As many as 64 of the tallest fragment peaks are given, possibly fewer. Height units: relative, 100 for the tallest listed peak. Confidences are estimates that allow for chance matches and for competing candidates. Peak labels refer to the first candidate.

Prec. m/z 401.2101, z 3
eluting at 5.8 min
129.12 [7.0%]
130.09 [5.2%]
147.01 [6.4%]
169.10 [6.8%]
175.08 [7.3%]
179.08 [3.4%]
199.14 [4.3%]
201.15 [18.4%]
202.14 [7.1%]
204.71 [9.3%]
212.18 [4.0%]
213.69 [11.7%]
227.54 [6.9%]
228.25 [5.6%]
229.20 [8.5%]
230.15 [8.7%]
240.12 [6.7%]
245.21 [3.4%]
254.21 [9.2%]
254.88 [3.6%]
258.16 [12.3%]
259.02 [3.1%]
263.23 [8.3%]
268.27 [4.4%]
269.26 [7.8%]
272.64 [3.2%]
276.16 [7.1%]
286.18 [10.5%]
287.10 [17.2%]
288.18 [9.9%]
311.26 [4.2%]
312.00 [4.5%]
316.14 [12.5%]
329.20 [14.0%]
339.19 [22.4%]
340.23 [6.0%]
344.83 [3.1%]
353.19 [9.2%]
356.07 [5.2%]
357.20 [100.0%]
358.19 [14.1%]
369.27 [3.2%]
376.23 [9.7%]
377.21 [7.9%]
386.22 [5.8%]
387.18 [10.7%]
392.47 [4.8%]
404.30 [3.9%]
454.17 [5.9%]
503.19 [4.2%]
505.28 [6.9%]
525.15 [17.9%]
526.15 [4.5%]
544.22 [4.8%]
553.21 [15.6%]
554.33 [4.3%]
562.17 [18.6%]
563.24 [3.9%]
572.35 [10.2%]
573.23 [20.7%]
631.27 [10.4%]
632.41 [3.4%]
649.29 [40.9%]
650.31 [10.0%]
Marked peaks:
129.12,y1-H2O
147.01,y1
258.16,a2 or y2-H2O
276.16,y2
286.18,b2
316.14,y6-H2O^2+
329.20,a3
339.19,b3-H2O
357.20,b3
358.19,b3 isotope
386.22,y3-H2O
387.18,y3-NH3
454.17,b4
505.28,y4
553.21,b5
554.33,b5 isotope
562.17,y5
563.24,y5 isotope
631.27,y6-H2O
632.41,y6-H2O isotope
649.29,y6
650.31,y6 isotope
Rank 1: ERAPVSGTQEK
Est. probability: 99%
Mods: none | Chemical formula: C49H84N16O19 | Calculated monoisotopic mass: 1200.6099 Da | Precursor mass error: -1.2 ppm | Intensity explained: 53% | Bonds covered: 8 of 10 | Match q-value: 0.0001 | Protein's organism: Homo sapiens | Observed mass: 1200.608 Da

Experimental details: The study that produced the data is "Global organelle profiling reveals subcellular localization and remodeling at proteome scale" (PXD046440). Organisms in this study: Homo sapiens and Human coronavirus OC43. Sample details: strain: HEK293; material: cells. The digestion used trypsin. Fragmentation: HCD; instrument: Orbitrap Fusion Lumos. Fragment m/z values are accurate only to about 0.5.